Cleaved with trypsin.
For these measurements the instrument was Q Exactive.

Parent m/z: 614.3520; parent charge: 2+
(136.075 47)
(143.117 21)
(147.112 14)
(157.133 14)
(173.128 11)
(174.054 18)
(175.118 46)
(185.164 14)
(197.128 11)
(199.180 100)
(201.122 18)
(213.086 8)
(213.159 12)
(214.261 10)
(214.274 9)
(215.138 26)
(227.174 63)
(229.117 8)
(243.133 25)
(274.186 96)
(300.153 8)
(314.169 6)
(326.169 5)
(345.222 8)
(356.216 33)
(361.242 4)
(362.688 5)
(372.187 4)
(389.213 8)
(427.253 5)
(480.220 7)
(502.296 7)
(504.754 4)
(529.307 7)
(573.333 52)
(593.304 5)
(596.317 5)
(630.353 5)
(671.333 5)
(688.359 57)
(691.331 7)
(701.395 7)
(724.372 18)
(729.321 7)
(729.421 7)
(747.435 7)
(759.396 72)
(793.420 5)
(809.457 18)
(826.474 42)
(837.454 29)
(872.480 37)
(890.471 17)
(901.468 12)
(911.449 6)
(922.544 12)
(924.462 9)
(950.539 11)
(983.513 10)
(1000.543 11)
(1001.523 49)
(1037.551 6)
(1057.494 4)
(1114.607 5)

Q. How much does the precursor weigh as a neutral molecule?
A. The expression (m/z − 1.00728) × 2 evaluates to 1226.689 Da.

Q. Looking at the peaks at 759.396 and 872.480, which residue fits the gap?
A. The spacing of 113.084 matches leucine or isoleucine (L/I), whose residue mass is 113.084.

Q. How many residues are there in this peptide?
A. Its length is 11 residues.

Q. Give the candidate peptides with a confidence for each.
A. LLELADALDVR (confident)

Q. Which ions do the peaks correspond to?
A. 199.180 (a2+), 274.186 (y2+), 759.396 (y7+), 227.174 (b2+), 688.359 (y6+), 573.333 (y5+), 1001.523 (y9+), 175.118 (y1+), 872.480 (y8+), 356.216 (b3+), 215.138 (internal LE-CO), 243.133 (internal LE), 201.122 (internal LD-CO), 983.513 (y9-H2O+), 229.117 (internal LD), 300.153 (internal LAD), 389.213 (y3+), 502.296 (y4+), 314.169 (internal ELA), 671.333 (y6-NH3+), 1114.607 (y10+), 427.253 (internal LELA), 372.187 (y3-NH3+)

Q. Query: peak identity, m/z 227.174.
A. The ion observed at m/z 227.174 is b2+. It represents the first 2 residues (LL), charge 1+.